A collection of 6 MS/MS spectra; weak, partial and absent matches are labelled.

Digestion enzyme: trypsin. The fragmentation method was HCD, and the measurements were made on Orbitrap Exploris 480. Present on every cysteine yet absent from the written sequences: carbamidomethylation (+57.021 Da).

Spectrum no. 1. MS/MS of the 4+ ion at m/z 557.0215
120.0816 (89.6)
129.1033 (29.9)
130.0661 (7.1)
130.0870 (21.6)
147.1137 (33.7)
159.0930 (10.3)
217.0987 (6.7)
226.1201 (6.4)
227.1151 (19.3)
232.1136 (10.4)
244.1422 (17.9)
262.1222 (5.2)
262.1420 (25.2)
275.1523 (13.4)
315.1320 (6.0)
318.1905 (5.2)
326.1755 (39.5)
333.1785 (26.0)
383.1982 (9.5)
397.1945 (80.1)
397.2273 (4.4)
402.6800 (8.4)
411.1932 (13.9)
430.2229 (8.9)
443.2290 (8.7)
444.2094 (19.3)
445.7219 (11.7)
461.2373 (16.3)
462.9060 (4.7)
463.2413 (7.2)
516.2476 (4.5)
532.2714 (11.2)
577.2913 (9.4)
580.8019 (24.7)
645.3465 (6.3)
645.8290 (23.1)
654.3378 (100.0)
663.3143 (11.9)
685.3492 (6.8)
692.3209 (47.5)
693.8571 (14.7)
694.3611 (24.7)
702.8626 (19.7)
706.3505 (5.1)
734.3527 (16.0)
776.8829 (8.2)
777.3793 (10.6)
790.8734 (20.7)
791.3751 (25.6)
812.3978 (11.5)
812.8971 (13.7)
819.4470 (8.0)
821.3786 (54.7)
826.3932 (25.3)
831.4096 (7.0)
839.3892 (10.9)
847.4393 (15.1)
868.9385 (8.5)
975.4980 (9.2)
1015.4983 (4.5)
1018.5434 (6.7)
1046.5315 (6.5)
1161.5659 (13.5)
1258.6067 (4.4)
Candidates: none found

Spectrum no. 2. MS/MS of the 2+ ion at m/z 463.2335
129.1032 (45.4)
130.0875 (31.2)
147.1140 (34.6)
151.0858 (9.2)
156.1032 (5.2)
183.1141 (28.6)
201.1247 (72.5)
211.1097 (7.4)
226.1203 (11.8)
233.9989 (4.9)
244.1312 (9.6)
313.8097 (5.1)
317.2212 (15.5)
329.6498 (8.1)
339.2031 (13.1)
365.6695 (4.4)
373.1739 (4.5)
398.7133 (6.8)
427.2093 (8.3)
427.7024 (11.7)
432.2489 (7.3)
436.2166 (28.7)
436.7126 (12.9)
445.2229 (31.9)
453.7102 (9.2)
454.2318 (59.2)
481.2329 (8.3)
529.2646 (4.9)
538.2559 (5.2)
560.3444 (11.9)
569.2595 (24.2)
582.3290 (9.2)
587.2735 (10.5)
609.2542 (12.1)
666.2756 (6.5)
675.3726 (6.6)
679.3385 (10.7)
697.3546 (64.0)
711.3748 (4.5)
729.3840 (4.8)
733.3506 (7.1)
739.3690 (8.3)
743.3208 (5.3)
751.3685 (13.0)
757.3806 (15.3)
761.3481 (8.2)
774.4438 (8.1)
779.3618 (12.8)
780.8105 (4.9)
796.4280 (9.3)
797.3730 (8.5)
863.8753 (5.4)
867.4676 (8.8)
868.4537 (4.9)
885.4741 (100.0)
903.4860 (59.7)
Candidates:
1. EVDKDGLK and a sodium ion in place of a proton (+21.982 Da), position not fixed by the fragments (confidence 90%)
Peak assignments: 129.1032 -> y1-H2O, 130.0875 -> y1-NH3, 147.1140 -> y1, 201.1247 -> a2, 211.1097 -> b2-H2O, 244.1312 -> internal DK, 317.2212 -> y3, 398.7133 -> y7^2, 436.2166 -> y4-H2O, 454.2318 -> y4, 582.3290 -> y5, 609.2542 -> b5, 666.2756 -> b6, 679.3385 -> y6-H2O, 697.3546 -> y6, 751.3685 -> a7, 761.3481 -> b7-H2O, 779.3618 -> b7, 796.4280 -> y7

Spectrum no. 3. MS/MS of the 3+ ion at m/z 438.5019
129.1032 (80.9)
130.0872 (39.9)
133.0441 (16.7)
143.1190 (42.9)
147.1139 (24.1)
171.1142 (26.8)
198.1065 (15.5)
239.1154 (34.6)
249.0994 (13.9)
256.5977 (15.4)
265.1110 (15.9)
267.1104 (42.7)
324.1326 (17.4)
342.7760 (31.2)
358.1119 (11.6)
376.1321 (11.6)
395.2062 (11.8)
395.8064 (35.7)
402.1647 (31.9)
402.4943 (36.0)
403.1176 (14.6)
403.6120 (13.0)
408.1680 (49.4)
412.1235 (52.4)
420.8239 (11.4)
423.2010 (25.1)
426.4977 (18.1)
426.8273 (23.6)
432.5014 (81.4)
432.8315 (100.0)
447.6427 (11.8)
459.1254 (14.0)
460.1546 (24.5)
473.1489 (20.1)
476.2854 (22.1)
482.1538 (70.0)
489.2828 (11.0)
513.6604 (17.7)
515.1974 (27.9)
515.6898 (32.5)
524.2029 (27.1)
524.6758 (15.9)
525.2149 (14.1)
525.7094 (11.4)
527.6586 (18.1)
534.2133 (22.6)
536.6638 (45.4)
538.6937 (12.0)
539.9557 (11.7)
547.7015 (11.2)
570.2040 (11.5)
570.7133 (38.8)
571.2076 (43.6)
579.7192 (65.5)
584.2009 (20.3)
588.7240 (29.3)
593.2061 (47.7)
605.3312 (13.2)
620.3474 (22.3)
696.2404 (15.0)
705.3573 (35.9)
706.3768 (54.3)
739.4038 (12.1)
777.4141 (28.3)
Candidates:
1. HEGVSCDACLK plus a calcium ion in place of two protons (+37.947 Da), site not determined (confidence 90%)
Peak assignments: 129.1032 -> y1-H2O, 130.0872 -> y1-NH3, 133.0441 -> immonium C(cam), 147.1139 -> y1, 239.1154 -> a2, 249.0994 -> b2-H2O, 267.1104 -> b2, 324.1326 -> b3, 395.2062 -> a4, 403.1176 -> b7-H2O^2, 412.1235 -> b7^2, 423.2010 -> b4, 432.5014 -> precursor-H2O^3, 432.8315 -> precursor-NH3^3, 447.6427 -> b8^2, 515.1974 -> y9-H2O^2, 515.6898 -> y9-NH3^2, 524.2029 -> y9^2, 527.6586 -> b9^2, 579.7192 -> y10-H2O^2, 584.2009 -> b10^2, 588.7240 -> y10^2

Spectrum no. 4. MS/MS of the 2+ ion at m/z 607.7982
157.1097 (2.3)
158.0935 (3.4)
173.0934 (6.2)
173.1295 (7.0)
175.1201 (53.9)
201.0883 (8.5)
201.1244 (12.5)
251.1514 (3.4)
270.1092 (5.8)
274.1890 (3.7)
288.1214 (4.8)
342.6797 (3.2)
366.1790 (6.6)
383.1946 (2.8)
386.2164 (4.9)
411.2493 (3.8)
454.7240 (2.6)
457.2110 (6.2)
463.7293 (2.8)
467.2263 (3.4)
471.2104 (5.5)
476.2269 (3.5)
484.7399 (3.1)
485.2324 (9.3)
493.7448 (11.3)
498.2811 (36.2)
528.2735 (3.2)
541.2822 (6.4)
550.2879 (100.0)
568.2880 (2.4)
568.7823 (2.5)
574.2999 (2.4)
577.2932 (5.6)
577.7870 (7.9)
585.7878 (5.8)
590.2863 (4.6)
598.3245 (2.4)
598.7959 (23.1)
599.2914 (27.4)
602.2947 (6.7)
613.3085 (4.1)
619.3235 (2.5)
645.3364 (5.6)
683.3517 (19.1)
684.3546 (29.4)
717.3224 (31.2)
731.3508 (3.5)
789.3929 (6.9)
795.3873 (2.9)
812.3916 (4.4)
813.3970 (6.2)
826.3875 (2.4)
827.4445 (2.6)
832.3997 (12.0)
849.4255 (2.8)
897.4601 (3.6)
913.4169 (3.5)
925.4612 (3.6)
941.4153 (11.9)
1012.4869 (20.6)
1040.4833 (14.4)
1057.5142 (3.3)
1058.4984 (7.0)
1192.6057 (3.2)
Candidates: unidentified

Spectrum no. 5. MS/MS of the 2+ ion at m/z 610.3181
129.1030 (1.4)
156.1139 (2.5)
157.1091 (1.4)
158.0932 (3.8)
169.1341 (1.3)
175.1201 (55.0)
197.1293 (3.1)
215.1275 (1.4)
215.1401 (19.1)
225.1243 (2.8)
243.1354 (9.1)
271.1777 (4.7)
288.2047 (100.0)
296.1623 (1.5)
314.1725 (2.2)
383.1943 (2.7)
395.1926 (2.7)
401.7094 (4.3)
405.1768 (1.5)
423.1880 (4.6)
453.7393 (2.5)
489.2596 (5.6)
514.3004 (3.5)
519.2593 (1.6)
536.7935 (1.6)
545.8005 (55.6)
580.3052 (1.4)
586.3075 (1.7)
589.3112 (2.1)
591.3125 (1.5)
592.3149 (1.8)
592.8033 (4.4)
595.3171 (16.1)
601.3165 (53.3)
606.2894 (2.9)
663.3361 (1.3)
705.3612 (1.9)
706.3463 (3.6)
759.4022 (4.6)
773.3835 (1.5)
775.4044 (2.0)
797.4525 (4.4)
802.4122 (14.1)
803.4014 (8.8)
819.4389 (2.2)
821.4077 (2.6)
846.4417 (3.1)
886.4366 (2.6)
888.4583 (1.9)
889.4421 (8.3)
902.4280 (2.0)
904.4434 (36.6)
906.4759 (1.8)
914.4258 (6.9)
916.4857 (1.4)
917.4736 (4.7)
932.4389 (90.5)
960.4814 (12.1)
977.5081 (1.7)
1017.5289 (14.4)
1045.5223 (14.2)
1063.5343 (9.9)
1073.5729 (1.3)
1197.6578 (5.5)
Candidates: no confident match

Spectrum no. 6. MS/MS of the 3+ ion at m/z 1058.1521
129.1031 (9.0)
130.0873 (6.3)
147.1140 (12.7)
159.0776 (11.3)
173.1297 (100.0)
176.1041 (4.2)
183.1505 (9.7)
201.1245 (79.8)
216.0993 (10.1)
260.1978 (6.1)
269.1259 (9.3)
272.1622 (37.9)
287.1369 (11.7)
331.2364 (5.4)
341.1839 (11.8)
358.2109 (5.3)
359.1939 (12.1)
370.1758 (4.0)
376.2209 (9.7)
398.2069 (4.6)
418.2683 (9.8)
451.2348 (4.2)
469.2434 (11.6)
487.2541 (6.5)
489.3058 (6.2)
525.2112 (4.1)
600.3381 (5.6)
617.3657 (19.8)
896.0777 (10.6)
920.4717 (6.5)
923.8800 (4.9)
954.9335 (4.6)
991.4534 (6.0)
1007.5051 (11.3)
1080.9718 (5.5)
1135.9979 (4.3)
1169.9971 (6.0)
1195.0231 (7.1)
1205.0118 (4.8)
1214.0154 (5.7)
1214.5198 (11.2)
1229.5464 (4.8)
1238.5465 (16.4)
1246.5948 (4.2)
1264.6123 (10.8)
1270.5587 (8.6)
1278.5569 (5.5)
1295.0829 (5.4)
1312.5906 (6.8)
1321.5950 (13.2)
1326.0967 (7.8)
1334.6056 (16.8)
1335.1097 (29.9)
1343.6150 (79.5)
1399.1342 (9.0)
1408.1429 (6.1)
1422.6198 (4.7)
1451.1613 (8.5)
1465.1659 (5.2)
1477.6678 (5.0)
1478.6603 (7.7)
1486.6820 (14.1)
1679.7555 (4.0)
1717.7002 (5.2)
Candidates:
1. TVASQPISTQTLVEGENDEQSSTDQASAIK with a calcium ion in place of two protons (+37.947 Da) (unlocalised) (confidence 90%)
Peak assignments: 129.1031 -> y1-H2O, 130.0873 -> y1-NH3, 147.1140 -> y1, 159.0776 -> internal AS, 173.1297 -> a2, 201.1245 -> b2, 216.0993 -> internal SQ, 260.1978 -> y2, 269.1259 -> internal ASQ-H2O, 272.1622 -> b3, 287.1369 -> internal ASQ, 331.2364 -> y3, 341.1839 -> b4-H2O, 359.1939 -> b4, 418.2683 -> y4, 469.2434 -> b5-H2O, 487.2541 -> b5, 489.3058 -> y5, 600.3381 -> y6-NH3, 617.3657 -> y6, 920.4717 -> y9, 923.8800 -> y17^2, 991.4534 -> y28^3, 1007.5051 -> y10, 1135.9979 -> y21-NH3^2, 1195.0231 -> y22^2, 1229.5464 -> y23-H2O^2, 1238.5465 -> y23^2, 1246.5948 -> y12-H2O, 1264.6123 -> y12, 1295.0829 -> y24^2, 1334.6056 -> y25-H2O^2, 1335.1097 -> y25-NH3^2, 1343.6150 -> y25^2, 1399.1342 -> y26-NH3^2, 1451.1613 -> y27^2, 1477.6678 -> y28-H2O^2, 1486.6820 -> y28^2, 1679.7555 -> y16